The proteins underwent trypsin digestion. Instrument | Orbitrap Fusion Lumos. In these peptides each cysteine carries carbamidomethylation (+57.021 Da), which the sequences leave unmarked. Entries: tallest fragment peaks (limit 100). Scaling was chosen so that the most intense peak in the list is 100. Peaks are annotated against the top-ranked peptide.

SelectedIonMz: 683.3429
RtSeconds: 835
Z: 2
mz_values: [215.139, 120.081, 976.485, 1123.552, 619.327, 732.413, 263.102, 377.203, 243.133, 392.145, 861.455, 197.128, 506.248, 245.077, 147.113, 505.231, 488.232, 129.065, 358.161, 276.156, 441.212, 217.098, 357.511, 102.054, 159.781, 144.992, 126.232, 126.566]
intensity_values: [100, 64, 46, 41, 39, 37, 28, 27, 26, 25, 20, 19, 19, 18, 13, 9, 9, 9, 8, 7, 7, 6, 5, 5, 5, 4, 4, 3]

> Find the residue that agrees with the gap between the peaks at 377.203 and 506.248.
That is a gap of 129.045, so it matches glutamate (E) (residue mass 129.043).

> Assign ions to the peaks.
  147.113 y1+ +K
  276.156 y2+ +E
  377.203 y3+ +T
  506.248 y4+ +E
  619.327 y5+ +L
  732.413 y6+ +L
  861.455 y7+ +E
  976.485 y8+ +D
  1123.552 y9+ +F
  243.133 b2+ +EI
  505.231 b4+ +FD
  488.232 y4-H2O+
  102.054 a1+
  215.139 a2+
  245.077 int(DE)
  263.102 int(FD)
  358.161 int(DEL)
  392.145 int(FDE)
  120.081 imm. F

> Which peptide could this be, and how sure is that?
1. EIFDELLETEK (99%)

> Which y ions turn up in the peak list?
y1, y2, y3, y4, y5, y6, y7, y8 and y9.

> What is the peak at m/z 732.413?
The m/z 732.413 peak is y6+, meaning the last 6 residues (LLETEK), charge 1+.

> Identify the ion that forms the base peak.
That peak, m/z 215.139, is a2+: the first 2 residues (EI), charge 1+, minus CO.